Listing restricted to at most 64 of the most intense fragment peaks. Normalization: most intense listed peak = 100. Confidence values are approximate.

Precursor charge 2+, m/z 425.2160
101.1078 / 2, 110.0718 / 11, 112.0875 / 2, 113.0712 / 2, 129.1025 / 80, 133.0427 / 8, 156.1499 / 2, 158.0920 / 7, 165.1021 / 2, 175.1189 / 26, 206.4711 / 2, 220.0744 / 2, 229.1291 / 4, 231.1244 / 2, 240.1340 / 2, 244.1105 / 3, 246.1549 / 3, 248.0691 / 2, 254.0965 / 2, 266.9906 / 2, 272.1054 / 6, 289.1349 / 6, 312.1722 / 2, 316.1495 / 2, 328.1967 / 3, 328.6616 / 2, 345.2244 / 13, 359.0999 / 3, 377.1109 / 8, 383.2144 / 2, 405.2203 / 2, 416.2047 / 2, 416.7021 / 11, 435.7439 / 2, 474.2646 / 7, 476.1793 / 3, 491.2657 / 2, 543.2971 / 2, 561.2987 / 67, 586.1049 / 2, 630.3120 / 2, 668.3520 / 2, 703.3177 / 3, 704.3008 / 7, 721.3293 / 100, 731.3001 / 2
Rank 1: KC[Carbamidomethyl]SEVAR
Match confidence: high, 99%
Close rivals: n/a
Modifications: carbamidomethylation on C2
Elemental formula: C33H60N12O12S
Calculated mass: 848.4174 Da
Cleavages seen: 6 of 6
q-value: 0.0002
Ions assigned:
101.1078 a1
112.0875 imm. R-NH3
133.0427 imm. C(cam)
158.0920 y1-NH3
175.1189 y1
220.0744 C[Carbamidomethyl]S-CO internal
229.1291 y2-NH3
246.1549 y2
248.0691 C[Carbamidomethyl]S internal
272.1054 b2-NH3
289.1349 b2
316.1495 SEV internal
328.1967 y3-NH3
345.2244 y3
359.0999 C[Carbamidomethyl]SE-H2O internal
377.1109 C[Carbamidomethyl]SE internal
416.7021 precursor-NH3++
474.2646 y4
476.1793 C[Carbamidomethyl]SEV internal
561.2987 y5
703.3177 y6-H2O
704.3008 y6-NH3
721.3293 y6

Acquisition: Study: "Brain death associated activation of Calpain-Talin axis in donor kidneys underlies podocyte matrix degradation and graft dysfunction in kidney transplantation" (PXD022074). Sample species: Homo sapiens. Sample details: run type: fraction series; material: kidney cortex biopsy, pooled; fraction: gel slice 11. Proteolysis: trypsin. Source instrument: Q Exactive HF.